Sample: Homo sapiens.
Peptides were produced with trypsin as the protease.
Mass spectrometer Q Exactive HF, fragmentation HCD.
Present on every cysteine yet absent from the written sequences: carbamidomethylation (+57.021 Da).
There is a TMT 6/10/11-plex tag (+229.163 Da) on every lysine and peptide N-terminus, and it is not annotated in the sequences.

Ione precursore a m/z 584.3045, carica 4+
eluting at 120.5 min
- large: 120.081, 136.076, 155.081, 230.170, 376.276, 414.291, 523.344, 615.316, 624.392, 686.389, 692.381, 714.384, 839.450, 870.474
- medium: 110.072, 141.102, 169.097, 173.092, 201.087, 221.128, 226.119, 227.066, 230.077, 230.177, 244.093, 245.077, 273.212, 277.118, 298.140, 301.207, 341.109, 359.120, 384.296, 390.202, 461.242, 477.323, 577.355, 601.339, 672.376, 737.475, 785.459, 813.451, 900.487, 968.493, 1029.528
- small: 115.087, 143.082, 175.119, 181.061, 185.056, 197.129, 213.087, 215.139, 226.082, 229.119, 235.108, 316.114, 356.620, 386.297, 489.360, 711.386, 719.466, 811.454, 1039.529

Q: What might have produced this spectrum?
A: AIYDFEAAEDNELTFK [99%]

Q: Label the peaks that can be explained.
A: 120.081 -> F immonium, 692.381 -> b4, 376.276 -> y1, 624.392 -> y3, 523.344 -> y2, 230.170 -> whole tag, 839.450 -> b5, 414.291 -> b2, 136.076 -> Y immonium, 301.207 -> b1, 201.087 -> int EA, 577.355 -> b3, 968.493 -> b6, 737.475 -> y4, 277.118 -> int FE, 245.077 -> int ED, 173.092 -> int EA-CO, 230.077 -> int DN, 244.093 -> int NE, 273.212 -> a1, 359.120 -> int EDN, 341.109 -> int EDN-H2O, 227.066 -> int ED-H2O, 811.454 -> a5, 1039.529 -> b7, 197.129 -> int LT-H2O, 215.139 -> int LT, 115.087 -> int AA-CO, 226.082 -> int NE-H2O, 386.297 -> a2, 719.466 -> y4-H2O, 143.082 -> int AA, 316.114 -> int AED
Apparently also in the isolation window: ELEALDEVFTK, 3+, precursor 584.67. Ions: 477.323 -> y2, 601.339 -> b3, 672.376 -> b4, 785.459 -> b5, 900.487 -> b6, 1029.528 -> b7